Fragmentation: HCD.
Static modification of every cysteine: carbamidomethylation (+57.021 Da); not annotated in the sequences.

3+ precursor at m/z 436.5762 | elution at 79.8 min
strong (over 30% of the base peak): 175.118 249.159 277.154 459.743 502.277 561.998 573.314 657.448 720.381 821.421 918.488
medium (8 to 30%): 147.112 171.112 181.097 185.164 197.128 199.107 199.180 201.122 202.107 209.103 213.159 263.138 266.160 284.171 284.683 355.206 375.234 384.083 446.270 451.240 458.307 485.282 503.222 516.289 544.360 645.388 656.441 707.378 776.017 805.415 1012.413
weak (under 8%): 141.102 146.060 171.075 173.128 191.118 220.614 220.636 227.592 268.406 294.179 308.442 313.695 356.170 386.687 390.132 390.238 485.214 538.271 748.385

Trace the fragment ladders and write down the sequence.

With a charge of 3+, the precursor at m/z 436.5762 amounts to 1306.707 Da as a neutral molecule.

We read the y series from the C-terminus, starting from water plus a proton (19.018):
y1 147.112: +128.094 = K
y2 284.171: +137.059 = H
y3 355.206: +71.035 = A
y4 502.277: +147.071 = F
y5 573.314: +71.037 = A
y6 720.381: +147.067 = F
y7 821.421: +101.040 = T
y8 918.488: +97.067 = P
Taking the last y ion from MH+ leaves 389.23 = a stretch that the mass alone does not identify

The b ladder begins at 1.007 (a proton) and is read from the N-terminus:
b2 277.154: +276.147 = a mass that would fit L/I + Y
b3 390.238: +113.084 = L/I

The steps fix [276.147 Da]LPTFAFAHK, where a mass stands for residues that they leave open. Any L could be I.

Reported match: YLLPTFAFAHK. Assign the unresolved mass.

276.147 = YL (calculated 276.147)
Whole peptide: calculated 1306.707 Da, measured 1306.707.

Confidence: very high
Matched peaks: 147.112 [y1]; 284.171 [y2]; 355.206 [y3]; 502.277 [y4]; 573.314 [y5]; 720.381 [y6]; 821.421 [y7]; 918.488 [y8]; 459.743 [y8^2]; 516.289 [y9^2]; 277.154 [b2]; 390.238 [b3]; 266.160 [y2-18]; 249.159 [a2]; 171.112 [internal PT-28]; 181.097 [internal PT-18]; 199.107 [internal PT]; 209.103 [internal AH]; 356.170 [internal FAH]